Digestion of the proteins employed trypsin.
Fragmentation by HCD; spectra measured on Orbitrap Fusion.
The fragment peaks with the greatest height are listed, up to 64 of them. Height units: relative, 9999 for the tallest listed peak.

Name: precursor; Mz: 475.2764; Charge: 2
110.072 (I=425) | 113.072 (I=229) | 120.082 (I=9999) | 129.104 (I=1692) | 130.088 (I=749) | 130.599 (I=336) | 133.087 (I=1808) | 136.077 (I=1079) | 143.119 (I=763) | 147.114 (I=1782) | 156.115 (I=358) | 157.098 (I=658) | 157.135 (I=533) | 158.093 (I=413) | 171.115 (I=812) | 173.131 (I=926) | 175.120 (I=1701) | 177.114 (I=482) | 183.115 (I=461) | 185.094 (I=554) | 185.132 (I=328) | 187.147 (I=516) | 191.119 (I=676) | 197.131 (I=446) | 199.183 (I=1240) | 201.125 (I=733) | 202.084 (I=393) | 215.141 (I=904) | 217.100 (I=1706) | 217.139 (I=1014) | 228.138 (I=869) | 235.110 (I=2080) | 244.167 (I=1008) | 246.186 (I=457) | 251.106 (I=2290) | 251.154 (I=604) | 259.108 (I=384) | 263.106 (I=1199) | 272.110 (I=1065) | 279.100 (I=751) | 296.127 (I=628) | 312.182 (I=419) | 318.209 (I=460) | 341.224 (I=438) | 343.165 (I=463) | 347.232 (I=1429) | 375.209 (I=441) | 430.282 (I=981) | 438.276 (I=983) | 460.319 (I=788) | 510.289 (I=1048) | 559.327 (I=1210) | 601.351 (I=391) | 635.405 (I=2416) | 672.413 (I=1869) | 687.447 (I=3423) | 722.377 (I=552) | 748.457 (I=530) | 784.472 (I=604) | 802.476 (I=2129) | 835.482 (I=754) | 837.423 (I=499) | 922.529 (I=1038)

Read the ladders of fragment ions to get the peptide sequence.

Neutral mass 948.538 Da (precursor m/z 475.2764, 2+).

y ladder as read from the C-terminus, with water plus a proton (19.018) as the base:
y1 147.114: +128.096 = K
y2 246.186: +99.072 = V
y3 347.232: +101.046 = T
y4 460.319: +113.087 = L/I
y(n) 687.447: +227.128 = a gap that could be A + R, or L/I + N, or Q + V
y(n) 802.476: +115.029 = D
Spacing between the final y ion and MH+: 147.07 = F

Sequence with mass gaps: FD[227.128 Da]LTVK. L is written for L/I.

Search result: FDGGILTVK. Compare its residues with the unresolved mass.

- GGI: calculated 227.127, observed 227.128
The whole peptide comes to 948.528 Da, against 948.538 measured.

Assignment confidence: 99%
Marked peaks: 120.082 is imm(F), 129.104 is y1-H2O, 130.088 is y1-NH3, 147.114 is y1, 228.138 is internal GGI, 235.110 is a2, 246.186 is y2, 263.106 is b2, 341.224 is internal GGIL, 343.165 is internal DGGI, 347.232 is y3, 460.319 is y4, 687.447 is y7, 784.472 is y8-H2O, 802.476 is y8